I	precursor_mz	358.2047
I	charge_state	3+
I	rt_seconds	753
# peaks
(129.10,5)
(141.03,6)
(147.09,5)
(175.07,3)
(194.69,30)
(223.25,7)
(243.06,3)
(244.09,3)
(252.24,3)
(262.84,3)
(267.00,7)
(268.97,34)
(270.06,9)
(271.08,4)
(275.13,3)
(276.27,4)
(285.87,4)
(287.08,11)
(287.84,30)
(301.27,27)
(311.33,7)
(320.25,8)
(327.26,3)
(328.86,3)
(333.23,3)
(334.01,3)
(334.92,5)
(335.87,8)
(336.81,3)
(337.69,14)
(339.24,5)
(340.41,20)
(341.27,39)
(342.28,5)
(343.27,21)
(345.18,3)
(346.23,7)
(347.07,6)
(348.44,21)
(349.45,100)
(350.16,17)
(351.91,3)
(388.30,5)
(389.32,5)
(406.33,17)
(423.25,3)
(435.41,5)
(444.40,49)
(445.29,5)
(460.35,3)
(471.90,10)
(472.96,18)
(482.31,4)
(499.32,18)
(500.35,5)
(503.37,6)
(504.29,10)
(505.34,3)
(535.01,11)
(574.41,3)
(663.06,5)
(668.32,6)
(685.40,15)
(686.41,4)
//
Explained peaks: 147.09 -> y1; 275.13 -> y2; 388.30 -> y3; 194.69 -> y3²⁺; 503.37 -> y4; 574.41 -> y5; 287.84 -> y5²⁺; 444.40 -> y8²⁺; 499.32 -> b4; 685.40 -> b6; 343.27 -> b6²⁺ or y6-H2O²⁺; 500.35 -> b4 iso1; 686.41 -> b6 iso1
Putative peptide: (cam)-KPSEADIKK - 60%; or K(cam)PSEADIKK - 5%
Precursor neutral mass: 1071.592 Da

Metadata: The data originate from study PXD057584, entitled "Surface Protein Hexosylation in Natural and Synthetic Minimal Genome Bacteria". The study's record names Mycoplasmoides genitalium G37 and Mycoplasma mycoides subsp. capri str. GM12. Sample details: strain: JCVI-Syn3A; material: membrane-enriched cell fraction; genotype: synthetic minimal genome; medium: SP4 medium with 3 mg/mL maltose; time: stationary phase; extract: trypsin/Lys-C digest, C18 cleanup. Digestion of the proteins employed trypsin. Instrument = LTQ Orbitrap Velos Pro. MS2 resolution: low (0.5 m/z tolerance).